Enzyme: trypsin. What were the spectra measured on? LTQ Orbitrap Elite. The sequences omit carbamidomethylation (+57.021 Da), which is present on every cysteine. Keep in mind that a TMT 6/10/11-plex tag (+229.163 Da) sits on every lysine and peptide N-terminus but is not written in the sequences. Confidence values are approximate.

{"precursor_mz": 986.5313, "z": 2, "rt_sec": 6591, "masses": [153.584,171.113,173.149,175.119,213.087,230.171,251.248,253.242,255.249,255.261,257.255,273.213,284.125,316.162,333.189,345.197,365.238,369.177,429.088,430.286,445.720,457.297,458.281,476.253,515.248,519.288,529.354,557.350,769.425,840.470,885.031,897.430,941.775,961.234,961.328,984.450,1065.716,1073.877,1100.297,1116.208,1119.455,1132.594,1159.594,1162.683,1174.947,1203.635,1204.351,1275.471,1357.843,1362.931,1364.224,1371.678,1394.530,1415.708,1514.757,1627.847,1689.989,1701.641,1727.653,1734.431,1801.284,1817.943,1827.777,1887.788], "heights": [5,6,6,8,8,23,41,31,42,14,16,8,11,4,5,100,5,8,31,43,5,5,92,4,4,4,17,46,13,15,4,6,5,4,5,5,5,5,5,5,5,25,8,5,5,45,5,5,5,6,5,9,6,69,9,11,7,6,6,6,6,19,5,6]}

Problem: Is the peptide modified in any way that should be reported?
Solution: No, none to report.

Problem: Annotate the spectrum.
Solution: 175.119 [y1 +R], 333.189 [y3 +TG], 519.288 [y5 +SV], 1132.594 [y11], 1203.635 [y12 +A], 1415.708 [y14 +PD], 1627.847 [y16 +LV], 345.197 [b1 +D], 458.281 [b2 +L], 557.350 [b3 +V], 769.425 [b5 +PD], 840.470 [b6 +A], 316.162 [y3-NH3], 430.286 [a2], 529.354 [a3], 213.087 [internal PD], 284.125 [internal PDA], 515.248 [internal PTSTQ], 230.171 [tag ion]

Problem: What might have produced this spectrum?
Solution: DLVPDAPTSTQVSVTGR (confidence 99%)

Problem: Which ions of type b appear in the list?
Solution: b1, b2, b3, b5 and b6.